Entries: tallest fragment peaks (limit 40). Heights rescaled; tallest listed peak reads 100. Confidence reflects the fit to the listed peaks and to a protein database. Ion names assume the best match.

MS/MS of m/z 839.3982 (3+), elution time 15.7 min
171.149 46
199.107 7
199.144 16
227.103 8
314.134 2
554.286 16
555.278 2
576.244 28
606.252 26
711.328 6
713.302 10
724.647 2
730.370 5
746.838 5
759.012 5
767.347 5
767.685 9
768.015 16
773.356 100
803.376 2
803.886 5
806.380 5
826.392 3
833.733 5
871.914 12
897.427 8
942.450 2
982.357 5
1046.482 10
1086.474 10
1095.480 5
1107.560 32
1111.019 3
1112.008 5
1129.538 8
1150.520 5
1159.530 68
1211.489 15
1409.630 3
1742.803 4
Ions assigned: 171.149 is a2; 199.107 is internal-PE-28; 199.144 is b2; 227.103 is internal-PE; 314.134 is internal-PES; 554.286 is y10(2+); 576.244 is y5; 713.302 is y6; 773.356 is y20(3+); 806.380 is y21(3+); 826.392 is y7; 833.733 is precursor-17(3+); 897.427 is y8; 1046.482 is y18(2+); 1107.560 is y10; 1111.019 is y19(2+); 1150.520 is y20-18(2+); 1159.530 is y20(2+); 1409.630 is b12
Best candidate: VVPESQC(cam)QTETKPLAIHPC(cam)GDK with a sodium ion in place of a proton (+21.982 Da); the site is not settled - 0.40
Measured neutral mass: 2515.173 Da

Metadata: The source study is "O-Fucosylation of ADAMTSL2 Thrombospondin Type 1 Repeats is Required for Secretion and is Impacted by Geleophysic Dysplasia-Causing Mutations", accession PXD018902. Source species: Mus musculus. The study maps glycan modifications on the thrombospondin type 1 repeats of ADAMTSL2, including O-fucosylation, glucose-fucose elongation, C-mannosylation and N-glycosylation. Recombinant mouse ADAMTSL2 (wild type or the geleophysic dysplasia mutant S641L) was expressed in HEK293T cells, purified and digested with trypsin or chymotrypsin for glycopeptide mass spectrometry. The sample: strain: HEK293T (expression host); material: purified recombinant ADAMTSL2-Myc-6xHis protein. Cleaved with trypsin. Spectra were recorded on Q Exactive using HCD fragmentation.